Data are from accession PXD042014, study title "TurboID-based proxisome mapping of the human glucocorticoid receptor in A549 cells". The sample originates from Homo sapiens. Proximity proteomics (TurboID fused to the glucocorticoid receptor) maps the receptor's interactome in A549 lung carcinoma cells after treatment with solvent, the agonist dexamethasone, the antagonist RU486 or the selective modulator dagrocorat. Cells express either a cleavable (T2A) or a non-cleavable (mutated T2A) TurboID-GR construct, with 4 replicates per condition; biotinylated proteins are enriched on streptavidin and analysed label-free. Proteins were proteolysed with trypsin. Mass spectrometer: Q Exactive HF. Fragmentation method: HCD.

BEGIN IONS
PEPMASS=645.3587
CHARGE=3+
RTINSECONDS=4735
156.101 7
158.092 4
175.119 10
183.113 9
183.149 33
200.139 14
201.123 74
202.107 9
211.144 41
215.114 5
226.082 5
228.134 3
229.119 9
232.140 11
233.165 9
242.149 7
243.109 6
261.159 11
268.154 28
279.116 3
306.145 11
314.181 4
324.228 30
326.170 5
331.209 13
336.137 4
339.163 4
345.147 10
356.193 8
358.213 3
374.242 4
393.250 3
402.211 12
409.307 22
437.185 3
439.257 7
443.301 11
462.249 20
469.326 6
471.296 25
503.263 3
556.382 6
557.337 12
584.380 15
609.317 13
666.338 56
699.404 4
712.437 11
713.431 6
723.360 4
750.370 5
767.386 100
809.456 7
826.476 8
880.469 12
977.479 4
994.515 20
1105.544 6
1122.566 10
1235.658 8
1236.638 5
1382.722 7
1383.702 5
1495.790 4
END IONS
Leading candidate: N[Deamidated]IPLLFLQNITGFMVGR
Estimated confidence: strong
Other possibilities: nothing close
Modifications: deamidation on N1
Monoisotopic mass: 1933.0495 Da
Precursor error: +2.4 ppm
Bond coverage: 15 of 16
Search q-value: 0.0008
From protein: Methylcrotonoyl-CoA carboxylase beta chain, mitochondrial (MCCC2, Q9HCC0)
Position in protein: 395-411
Taxon: Homo sapiens
Precursor neutral mass: 1933.054 Da
Fragment ions: 767.386 y7, 201.123 a2, 666.338 y6, 211.144 internal IP, 183.149 internal IP-CO, 324.228 internal IPL, 471.296 internal PLLF, 994.515 y9, 462.249 y4, 584.380 internal PLLFL, 200.139 internal NI-CO, 609.317 y5, 331.209 y3, 880.469 y8, 306.145 internal TGF, 232.140 y2, 712.437 internal PLLFLQ, 261.159 internal LF, 1122.566 y10, 175.119 y1, 233.165 internal LF-CO, 229.119 b2, 1235.658 y11, 356.193 internal LQN, 1382.722 y12, 439.257 b4, 242.149 internal LQ, 1105.544 y10-NH3, 243.109 internal QN, 326.170 b3, 215.114 y2-NH3, 336.137 internal GFM, 314.181 y3-NH3, 699.404 b6, 374.242 internal LLF, 158.092 y1-NH3, 977.479 y9-NH3, 437.185 internal TGFM, 503.263 internal FLQN, 279.116 internal FM, 228.134 internal NI